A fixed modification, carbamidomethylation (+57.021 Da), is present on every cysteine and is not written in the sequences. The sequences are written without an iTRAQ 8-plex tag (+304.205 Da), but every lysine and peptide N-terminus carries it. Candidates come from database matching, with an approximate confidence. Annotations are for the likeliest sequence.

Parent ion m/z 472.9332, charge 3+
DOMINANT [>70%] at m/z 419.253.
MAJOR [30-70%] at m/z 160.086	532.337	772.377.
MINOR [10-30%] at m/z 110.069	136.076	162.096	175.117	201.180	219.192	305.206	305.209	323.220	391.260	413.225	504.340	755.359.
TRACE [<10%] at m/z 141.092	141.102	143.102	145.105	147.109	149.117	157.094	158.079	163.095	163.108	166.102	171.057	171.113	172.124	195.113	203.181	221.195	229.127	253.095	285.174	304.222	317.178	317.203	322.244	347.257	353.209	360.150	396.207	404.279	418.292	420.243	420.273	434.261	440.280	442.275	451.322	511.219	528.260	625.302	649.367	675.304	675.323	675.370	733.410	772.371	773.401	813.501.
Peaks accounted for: immonium H = 110.069, y1 = 175.117, tag ion = 305.209, a1 = 391.260, y3 = 413.225, b1 = 419.253, a2 = 504.340, y4-NH3 = 511.219, b2 = 532.337, y5 = 675.323, y6 = 772.371
Call: NILPFDHTR
Confidence in the match: secure, 99%
Modifications: only the fixed ones
Mass error: -3.5 ppm
Matched intensity: 36%
Cleavages seen: 6 of 8
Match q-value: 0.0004
Protein match: Tyrosine-protein phosphatase non-receptor type 11 (Ptpn11, P35235)
Organism: Mus musculus
Order not fixed by the main ion series: F5-D6, H7-T8

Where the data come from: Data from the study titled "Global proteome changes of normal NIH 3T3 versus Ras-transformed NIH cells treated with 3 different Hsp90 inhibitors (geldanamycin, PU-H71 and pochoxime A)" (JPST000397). Organism of origin: Mus musculus. Recorded for this sample: material: cultured fibroblast cells; time: 24 h treatment; medium: DMEM with 10% fetal bovine serum; mixed in run: normal NIH-3T3 and Ras-transformed NIH-3T3 cells treated with vehicle (DMSO), geldanamycin, PU-H71 or pochoxime A. Cleavage enzyme: trypsin. Data acquired on TripleTOF 5600.